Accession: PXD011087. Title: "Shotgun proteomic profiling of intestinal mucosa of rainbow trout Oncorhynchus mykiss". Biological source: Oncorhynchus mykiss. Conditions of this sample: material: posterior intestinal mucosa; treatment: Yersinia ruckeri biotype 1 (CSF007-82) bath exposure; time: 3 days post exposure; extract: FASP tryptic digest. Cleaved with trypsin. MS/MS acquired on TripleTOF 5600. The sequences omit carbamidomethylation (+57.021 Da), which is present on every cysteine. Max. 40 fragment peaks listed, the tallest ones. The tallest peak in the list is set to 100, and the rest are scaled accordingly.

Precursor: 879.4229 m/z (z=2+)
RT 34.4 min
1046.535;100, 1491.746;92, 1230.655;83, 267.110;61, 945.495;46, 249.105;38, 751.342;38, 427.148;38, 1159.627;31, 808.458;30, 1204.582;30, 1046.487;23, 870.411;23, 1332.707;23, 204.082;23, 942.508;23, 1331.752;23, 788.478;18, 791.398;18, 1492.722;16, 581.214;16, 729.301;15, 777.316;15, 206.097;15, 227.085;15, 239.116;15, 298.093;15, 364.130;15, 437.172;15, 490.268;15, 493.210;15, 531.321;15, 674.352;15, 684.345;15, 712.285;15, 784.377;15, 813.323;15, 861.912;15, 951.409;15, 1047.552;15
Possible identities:
#1 EHCTAITHNYLVSGR (0.99)
Mass error: -0.1 ppm; Explained intensity: 51%; Cleavages seen: 7 of 14; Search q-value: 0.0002; Organism: Oncorhynchus mykiss
Fragment matches: 531.321 (y5) | 945.495 (y8) | 1046.535 (y9) | 1159.627 (y10) | 1230.655 (y11) | 1491.746 (y13) | 267.110 (b2) | 427.148 (b3) | 791.398 (y7-NH3) | 581.214 (b5-H2O) | 239.116 (a2) | 870.411 (precursor-H2O^2) | 490.268 (internal-NYLV)